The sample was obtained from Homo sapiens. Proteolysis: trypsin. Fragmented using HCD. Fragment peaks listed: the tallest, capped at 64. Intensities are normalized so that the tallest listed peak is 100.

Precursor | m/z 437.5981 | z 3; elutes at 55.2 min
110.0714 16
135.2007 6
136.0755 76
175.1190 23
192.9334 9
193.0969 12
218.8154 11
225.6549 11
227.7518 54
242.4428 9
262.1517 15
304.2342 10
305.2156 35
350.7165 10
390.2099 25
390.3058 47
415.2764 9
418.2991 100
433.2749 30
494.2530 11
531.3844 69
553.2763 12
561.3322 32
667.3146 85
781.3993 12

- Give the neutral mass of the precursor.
  In daltons, 1309.772, from (m/z − 1.00728) × 3.

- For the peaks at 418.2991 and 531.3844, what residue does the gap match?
  The interval measures 113.0853 and matches leucine or isoleucine (L/I), residue mass 113.0841.

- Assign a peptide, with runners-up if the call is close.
  [TMTpro]-ILLGGYQSR (almost certain, 99%)

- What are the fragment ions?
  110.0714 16 ?
135.2007 6 ?
136.0755 76 Y immonium
175.1190 23 y1
192.9334 9 ?
193.0969 12 ?
218.8154 11 ?
225.6549 11 ?
227.7518 54 ?
242.4428 9 ?
262.1517 15 y2
304.2342 10 ?
305.2156 35 cleaved tag
350.7165 10 ?
390.2099 25 y3
390.3058 47 a1
415.2764 9 ?
418.2991 100 b1
433.2749 30 ?
494.2530 11 ?
531.3844 69 b2
553.2763 12 y4
561.3322 32 ?
667.3146 85 y6
781.3993 12 ?

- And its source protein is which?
  Cell division cycle 5-like protein (CDC5L, Q99459), residues 719 to 727.

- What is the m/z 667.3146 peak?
  m/z 667.3146 is labelled y6, which refers to the last 6 residues (GGYQSR), charge 1+.

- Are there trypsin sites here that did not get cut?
  Missed sites: 0.

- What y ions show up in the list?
  y1, y2, y3, y4 and y6.